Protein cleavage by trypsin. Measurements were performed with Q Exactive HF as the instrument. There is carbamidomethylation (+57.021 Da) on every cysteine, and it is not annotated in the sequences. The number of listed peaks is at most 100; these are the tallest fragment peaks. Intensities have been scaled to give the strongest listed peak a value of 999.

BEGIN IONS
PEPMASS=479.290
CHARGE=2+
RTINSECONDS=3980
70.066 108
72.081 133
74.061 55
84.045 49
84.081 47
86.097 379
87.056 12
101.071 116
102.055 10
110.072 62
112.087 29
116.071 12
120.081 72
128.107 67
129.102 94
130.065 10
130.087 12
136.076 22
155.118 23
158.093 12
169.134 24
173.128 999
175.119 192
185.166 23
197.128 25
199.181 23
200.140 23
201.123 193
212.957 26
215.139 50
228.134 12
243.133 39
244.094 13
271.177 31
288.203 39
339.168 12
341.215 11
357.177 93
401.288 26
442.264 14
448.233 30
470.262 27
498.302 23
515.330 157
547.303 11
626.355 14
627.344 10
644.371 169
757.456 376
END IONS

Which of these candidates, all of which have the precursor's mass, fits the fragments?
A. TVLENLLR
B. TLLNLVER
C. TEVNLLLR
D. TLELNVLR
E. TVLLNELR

A
The matched b and y ions number 7 for A, 3 for B, 3 for C, 3 for D and 5 for E.

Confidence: 0.99
Identified fragments:
| m/z | ion |
|---|---|
| 72.081 | imm(V) |
| 74.061 | a_1 |
| 84.045 | imm(E-H2O) |
| 86.097 | imm(L/I) |
| 87.056 | imm(N) |
| 102.055 | imm(E) |
| 112.087 | imm(R-NH3) |
| 158.093 | y_1-NH3 |
| 173.128 | a_2 |
| 175.119 | y_1 |
| 200.140 | int. NL-CO |
| 201.123 | b_2 |
| 215.139 | int. LE-CO |
| 228.134 | int. NL |
| 243.133 | int. LE |
| 244.094 | int. EN |
| 271.177 | y_2-NH3 |
| 288.203 | y_2 |
| 339.168 | int. LEN-H2O |
| 341.215 | int. NLL |
| 357.177 | int. LEN |
| 401.288 | y_3 |
| 470.262 | int. LENL |
| 498.302 | y_4-NH3 |
| 515.330 | y_4 |
| 627.344 | y_5-NH3 |
| 644.371 | y_5 |
| 757.456 | y_6 |